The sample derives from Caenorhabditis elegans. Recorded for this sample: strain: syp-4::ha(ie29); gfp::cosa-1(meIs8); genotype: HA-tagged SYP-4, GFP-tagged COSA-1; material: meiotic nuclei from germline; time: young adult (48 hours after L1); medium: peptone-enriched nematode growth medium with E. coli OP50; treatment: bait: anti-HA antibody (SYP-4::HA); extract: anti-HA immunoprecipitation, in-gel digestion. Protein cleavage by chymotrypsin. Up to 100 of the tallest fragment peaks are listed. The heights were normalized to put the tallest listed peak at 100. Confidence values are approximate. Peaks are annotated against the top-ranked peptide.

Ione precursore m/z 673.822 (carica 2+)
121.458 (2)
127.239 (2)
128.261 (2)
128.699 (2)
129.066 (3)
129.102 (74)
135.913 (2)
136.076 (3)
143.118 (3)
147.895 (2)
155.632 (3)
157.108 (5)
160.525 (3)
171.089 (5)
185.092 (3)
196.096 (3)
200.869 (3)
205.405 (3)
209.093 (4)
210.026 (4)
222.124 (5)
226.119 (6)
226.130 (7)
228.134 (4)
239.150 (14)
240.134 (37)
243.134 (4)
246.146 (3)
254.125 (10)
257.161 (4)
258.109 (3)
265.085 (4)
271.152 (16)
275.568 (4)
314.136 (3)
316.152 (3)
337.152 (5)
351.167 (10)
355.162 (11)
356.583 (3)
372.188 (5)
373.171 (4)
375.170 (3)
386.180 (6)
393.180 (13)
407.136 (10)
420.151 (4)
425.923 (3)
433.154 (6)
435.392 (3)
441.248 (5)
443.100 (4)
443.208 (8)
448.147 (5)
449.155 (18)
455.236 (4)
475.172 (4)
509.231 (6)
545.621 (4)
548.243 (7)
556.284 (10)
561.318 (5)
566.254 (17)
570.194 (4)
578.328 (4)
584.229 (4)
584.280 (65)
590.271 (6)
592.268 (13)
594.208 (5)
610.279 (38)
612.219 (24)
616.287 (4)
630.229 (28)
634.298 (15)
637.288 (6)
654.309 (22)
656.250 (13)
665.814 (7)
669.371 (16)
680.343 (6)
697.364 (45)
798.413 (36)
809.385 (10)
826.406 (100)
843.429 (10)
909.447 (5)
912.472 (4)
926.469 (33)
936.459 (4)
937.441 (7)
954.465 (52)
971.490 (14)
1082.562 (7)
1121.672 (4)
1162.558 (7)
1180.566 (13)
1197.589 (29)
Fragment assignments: 265.09 [y2 +DM], 393.18 [y3 +K], 271.15 [b2 +RN], 455.24 [b4 +PS], 584.28 [b5 +E], 697.36 [b6 +L], 826.41 [b7 +E], 954.47 [b8 +Q], 1082.56 [b9 +K], 1197.59 [b10 +D], 375.17 [y3-18], 254.13 [b2-17], 680.34 [b6-17], 809.39 [b7-17], 936.46 [b8-18], 937.44 [b8-17], 1180.57 [b10-17], 556.28 [a5], 669.37 [a6], 798.41 [a7], 926.47 [a8], 314.14 [int(PSE)], 372.19 [int(QKD)]
Sequence: RNPSELEQKDM, probability 99%
Formula: C54H91N17O21S
Theoretical neutral mass: 1345.6296 Da
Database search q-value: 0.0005
Termini: one end was not made by the enzyme